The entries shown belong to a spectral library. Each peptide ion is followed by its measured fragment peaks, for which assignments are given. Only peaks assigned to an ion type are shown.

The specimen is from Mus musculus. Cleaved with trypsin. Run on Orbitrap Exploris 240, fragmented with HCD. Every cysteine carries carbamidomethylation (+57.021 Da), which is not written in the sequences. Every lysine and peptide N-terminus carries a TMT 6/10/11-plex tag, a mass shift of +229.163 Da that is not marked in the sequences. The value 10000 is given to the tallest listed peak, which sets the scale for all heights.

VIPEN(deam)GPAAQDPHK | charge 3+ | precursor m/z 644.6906
110.071, 1164 (H immonium)
230.170, 10000 (tag ion)
257.170, 3884 (y2²⁺)
301.243, 878 (a1)
305.697, 3390 (y3²⁺)
329.238, 2402 (b1)
376.275, 5567 (y1)
442.322, 4739 (b2)
483.220, 510 (internal PAAQD)
513.334, 2500 (y2)
610.387, 7815 (y3)
668.415, 1189 (b4)
725.412, 529 (y4)
745.876, 479 (y12²⁺)
783.444, 2077 (b5)
822.455, 885 (b6-H2O)
840.465, 4247 (b6)
1008.558, 564 (b8)
1079.592, 494 (b9)
ID confidence: 99%